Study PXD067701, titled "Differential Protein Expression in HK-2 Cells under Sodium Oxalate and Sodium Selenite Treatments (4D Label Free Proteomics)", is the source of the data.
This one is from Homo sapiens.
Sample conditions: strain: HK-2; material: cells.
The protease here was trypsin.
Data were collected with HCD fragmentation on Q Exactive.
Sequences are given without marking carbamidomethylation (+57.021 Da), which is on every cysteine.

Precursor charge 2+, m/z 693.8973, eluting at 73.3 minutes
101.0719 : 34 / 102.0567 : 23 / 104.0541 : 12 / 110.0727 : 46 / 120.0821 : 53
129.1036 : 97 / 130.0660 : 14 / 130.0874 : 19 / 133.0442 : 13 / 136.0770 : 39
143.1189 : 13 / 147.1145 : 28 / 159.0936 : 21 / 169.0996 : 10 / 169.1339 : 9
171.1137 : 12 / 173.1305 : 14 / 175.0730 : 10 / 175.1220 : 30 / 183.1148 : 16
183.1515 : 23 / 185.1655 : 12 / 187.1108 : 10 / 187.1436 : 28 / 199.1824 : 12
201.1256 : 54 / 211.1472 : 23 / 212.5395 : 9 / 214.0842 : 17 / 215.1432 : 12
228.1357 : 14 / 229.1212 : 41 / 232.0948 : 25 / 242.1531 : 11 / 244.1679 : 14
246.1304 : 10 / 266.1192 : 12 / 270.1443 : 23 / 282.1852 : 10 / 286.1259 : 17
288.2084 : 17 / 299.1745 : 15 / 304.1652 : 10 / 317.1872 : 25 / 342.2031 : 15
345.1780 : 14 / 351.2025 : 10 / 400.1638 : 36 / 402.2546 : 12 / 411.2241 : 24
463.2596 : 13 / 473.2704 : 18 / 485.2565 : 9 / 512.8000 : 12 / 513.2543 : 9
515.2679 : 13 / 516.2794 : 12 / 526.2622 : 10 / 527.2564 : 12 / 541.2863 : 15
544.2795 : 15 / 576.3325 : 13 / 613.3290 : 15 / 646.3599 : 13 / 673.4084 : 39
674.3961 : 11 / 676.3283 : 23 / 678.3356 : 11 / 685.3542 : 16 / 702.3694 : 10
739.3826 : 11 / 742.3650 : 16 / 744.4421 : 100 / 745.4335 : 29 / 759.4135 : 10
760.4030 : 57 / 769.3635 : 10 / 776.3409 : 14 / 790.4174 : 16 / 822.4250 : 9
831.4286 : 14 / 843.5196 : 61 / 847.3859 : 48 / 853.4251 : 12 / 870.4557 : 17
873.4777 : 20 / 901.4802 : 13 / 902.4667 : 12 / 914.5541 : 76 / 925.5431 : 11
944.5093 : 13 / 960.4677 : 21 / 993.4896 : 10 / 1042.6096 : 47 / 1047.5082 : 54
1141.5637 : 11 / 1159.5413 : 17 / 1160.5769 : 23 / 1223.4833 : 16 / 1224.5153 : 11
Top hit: SSGLQAVASIAGGIR, very strong, 99%
Mods: none
Calculated monoisotopic mass: 1385.7627 Da
Share of listed intensity explained: 28%
Cleavages seen: 10 of 14
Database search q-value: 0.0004
Source protein: 3-ketoacyl-CoA thiolase, peroxisomal (ACAA1, P09110)
Position in protein: 124-138
Peptide ends: one end was not made by the enzyme
Identified fragments: y8 at 744.4421, y10 at 914.5541, y9 at 843.5196, y11 at 1042.6096, y7 at 673.4084, imm. Q at 101.0719, y1 at 175.1220, b3 at 232.0948, a4 at 317.1872, b3-18 at 214.0842, y2 at 288.2084, int. GLQ at 299.1745, b6 at 544.2795, b4 at 345.1780, int. GGI at 228.1357, y11-18^2 at 512.8000, b6-17 at 527.2564, y4 at 402.2546, int. AVA at 242.1531, b2 at 175.0730, b6-18 at 526.2622